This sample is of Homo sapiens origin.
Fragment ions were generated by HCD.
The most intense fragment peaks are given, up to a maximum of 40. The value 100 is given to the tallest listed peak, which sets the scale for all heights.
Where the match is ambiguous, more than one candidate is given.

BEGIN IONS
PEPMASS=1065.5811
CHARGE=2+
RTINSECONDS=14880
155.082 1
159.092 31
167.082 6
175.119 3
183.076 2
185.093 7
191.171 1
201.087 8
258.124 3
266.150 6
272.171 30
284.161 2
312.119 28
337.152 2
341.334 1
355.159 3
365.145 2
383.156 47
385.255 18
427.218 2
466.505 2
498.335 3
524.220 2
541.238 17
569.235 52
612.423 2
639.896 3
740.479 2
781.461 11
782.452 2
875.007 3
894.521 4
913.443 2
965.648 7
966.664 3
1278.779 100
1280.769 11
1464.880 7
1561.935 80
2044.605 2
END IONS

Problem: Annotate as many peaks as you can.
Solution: 1278.779 -> y11; 1561.935 -> y14; 569.235 -> b5; 383.156 -> b4; 159.092 -> W immonium; 272.171 -> y2; 312.119 -> b3; 385.255 -> y3; 541.238 -> a5; 781.461 -> y14^2+; 201.087 -> internal-AE; 1464.880 -> y13; 965.648 -> y8; 185.093 -> internal-PS; 266.150 -> internal-PSV-H2O; 167.082 -> internal-PS-H2O; 355.159 -> a4; 175.119 -> y1; 498.335 -> y4; 258.124 -> internal-AW; 639.896 -> y11^2+; 284.161 -> internal-PSV; 365.145 -> b4-H2O; 427.218 -> internal-PTDL; 183.076 -> b2; 155.082 -> a2

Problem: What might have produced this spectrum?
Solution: [-17.0265]-QAEAWPSVPTDLLQLLLPR, 0.99